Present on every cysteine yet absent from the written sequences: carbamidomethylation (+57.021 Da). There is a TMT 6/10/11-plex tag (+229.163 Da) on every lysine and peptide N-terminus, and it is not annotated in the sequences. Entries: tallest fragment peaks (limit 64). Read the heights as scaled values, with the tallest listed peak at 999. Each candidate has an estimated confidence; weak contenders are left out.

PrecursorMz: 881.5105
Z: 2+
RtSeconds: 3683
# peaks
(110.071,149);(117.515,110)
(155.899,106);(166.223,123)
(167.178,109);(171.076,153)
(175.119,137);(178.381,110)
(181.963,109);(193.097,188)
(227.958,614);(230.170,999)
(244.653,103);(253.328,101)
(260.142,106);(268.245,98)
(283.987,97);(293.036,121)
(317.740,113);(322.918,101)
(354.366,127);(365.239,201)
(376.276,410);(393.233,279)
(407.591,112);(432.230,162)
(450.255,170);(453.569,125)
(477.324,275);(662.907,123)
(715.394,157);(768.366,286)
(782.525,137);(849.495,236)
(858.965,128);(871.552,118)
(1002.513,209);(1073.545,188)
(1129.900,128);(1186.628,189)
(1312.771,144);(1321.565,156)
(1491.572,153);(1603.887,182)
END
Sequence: YGPPAASEALVTK 0.99
Chemical formula: C75[13C]8H134N16[15N]2O23; Precursor mass error: -0.8 ppm; Share of listed intensity explained: 41%; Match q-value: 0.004; Peptide ends: one end was not made by the enzyme
Peak annotations:
* 230.170 = intact tag
* 365.239 = a1
* 376.276 = y1
* 393.233 = b1
* 450.255 = b2
* 477.324 = y2
* 715.394 = b5
* 871.552 = y6-H2O
* 1002.513 = b8
* 1073.545 = b9
* 1186.628 = b10
* 1312.771 = y11

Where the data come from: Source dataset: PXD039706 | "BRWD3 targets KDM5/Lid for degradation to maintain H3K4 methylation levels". The analysed material came from Drosophila melanogaster. For digestion, trypsin was used. Instrument: Orbitrap Fusion, HCD.